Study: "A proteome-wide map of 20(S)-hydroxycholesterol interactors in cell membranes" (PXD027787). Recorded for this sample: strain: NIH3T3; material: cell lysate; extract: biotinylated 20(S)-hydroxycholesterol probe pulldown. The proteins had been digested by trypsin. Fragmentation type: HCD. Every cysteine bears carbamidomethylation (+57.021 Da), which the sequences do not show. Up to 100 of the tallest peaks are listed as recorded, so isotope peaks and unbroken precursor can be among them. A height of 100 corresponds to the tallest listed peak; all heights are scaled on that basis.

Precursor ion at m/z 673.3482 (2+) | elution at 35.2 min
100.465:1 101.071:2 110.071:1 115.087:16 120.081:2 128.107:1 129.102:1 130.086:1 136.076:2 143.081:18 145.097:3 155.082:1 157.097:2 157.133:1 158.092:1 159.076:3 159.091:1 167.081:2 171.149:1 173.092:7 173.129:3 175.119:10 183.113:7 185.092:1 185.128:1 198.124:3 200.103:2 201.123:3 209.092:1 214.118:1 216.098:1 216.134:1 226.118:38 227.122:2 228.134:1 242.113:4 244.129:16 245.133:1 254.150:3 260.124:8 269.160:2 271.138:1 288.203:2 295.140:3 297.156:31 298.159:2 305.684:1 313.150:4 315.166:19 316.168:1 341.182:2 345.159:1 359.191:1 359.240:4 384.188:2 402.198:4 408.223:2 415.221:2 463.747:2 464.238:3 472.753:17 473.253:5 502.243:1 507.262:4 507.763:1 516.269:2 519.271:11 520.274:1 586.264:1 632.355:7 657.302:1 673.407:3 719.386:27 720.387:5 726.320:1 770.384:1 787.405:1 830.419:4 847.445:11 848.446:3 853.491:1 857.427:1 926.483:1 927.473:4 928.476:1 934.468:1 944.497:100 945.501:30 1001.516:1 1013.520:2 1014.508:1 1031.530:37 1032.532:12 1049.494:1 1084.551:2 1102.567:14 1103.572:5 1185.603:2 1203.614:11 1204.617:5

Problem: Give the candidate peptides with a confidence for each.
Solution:
- [+43.0058]-VTASPQSLCALR 0.85
- another sequence or form 0.15

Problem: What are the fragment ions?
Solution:
175.12: y(1)
288.20: y(2)
359.24: y(3)
519.27: y(4)
632.36: y(5)
719.39: y(6)
847.45: y(7)
944.50: y(8)
472.75: y(8)(2+)
1031.53: y(9)
516.27: y(9)(2+)
1102.57: y(10)
1203.61: y(11)
143.08: b(1)
244.13: b(2)
315.17: b(3)
402.20: b(4)
158.09: y(1)-NH3
502.24: y(4)-NH3
830.42: y(7)-NH3
415.22: y(7)-H2O(2+)
926.48: y(8)-H2O
927.47: y(8)-NH3
463.75: y(8)-H2O(2+)
464.24: y(8)-NH3(2+)
1013.52: y(9)-H2O
1014.51: y(9)-NH3
507.26: y(9)-H2O(2+)
1084.55: y(10)-H2O
1185.60: y(11)-H2O
226.12: b(2)-H2O
297.16: b(3)-H2O
384.19: b(4)-H2O
115.09: a(1)
216.13: a(2)
145.10: int. TA-CO
155.08: int. TA-H2O
157.10: int. SP-CO
157.13: int. AL-CO
159.08: int. AS
167.08: int. SP-H2O
173.09: int. TA
173.13: int. SL-CO
183.11: int. SL-H2O
185.09: int. SP
185.13: int. AL
201.12: int. SL
216.10: int. QS
242.11: int. TAS-H2O
260.12: int. TAS
295.14: int. SPQ-H2O
313.15: int. SPQ
345.16: int. LCA
586.26: int. PQSLC
657.30: int. PQSLCA
101.07: imm(Q)
227.12: b(2)-H2O M+1
245.13: b(2) M+1
298.16: b(3)-H2O M+1
316.17: b(3) M+1
473.25: y(8)(2+) M+1
507.76: y(9)-H2O(2+) M+1
520.27: y(4) M+1
720.39: y(6) M+1
848.45: y(7) M+1
928.48: y(8)-NH3 M+1
945.50: y(8) M+1
1032.53: y(9) M+1
1103.57: y(10) M+1
1204.62: y(11) M+1

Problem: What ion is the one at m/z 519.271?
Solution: That's y(4) at m/z 519.271, in other words the last 4 residues (CALR), charge 1+.